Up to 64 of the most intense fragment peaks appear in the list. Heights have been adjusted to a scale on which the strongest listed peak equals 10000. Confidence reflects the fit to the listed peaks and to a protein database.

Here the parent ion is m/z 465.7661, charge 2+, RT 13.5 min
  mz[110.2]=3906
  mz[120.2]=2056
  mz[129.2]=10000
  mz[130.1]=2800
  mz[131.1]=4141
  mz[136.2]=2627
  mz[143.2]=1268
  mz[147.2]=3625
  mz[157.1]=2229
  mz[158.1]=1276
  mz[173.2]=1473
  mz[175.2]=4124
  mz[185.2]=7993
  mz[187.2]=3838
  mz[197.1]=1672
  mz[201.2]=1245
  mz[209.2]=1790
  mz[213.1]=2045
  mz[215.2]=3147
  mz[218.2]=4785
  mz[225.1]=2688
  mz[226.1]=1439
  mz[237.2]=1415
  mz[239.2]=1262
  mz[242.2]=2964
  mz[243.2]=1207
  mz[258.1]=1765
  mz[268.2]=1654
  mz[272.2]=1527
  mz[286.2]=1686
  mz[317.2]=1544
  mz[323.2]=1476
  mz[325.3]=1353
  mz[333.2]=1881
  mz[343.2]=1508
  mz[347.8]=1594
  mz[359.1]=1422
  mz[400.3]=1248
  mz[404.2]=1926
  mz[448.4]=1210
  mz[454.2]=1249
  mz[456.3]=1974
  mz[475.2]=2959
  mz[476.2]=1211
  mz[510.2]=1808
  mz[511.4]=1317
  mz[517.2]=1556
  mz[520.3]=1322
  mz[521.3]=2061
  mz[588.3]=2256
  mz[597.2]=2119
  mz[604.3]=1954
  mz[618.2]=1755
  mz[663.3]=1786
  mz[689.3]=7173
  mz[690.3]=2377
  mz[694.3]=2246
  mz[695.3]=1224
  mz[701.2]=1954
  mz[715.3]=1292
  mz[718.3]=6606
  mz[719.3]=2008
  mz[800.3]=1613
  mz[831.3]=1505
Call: LQTLAADAK
Chance of being right: 99%
Chemical formula: C40H71N11O14 | Cleavages seen: 7 of 8 | Organism: Drosophila melanogaster | Observed mass: 929.518 Da | Order not fixed by the main ion series: L1-Q2
Peak annotations:
* 129.2 = y(1)-H2O
* 689.3 = y(7)
* 218.2 = y(2)
* 147.2 = y(1)
* 242.2 = b(2)
* 475.2 = y(5)
* 225.1 = b(2)-NH3
* 690.3 = y(7)+i
* 588.3 = y(6)
* 456.3 = b(4)
* 404.2 = y(4)
* 333.2 = y(3)
* 343.2 = b(3)
* 325.3 = b(3)-H2O
* 476.2 = y(5)+i

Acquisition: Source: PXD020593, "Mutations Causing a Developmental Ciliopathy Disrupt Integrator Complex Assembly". The study's record names Drosophila melanogaster and Homo sapiens. Enzyme: trypsin. Which instrument? Orbitrap Fusion. Low-resolution MS/MS; allow 0.5 m/z on fragment masses.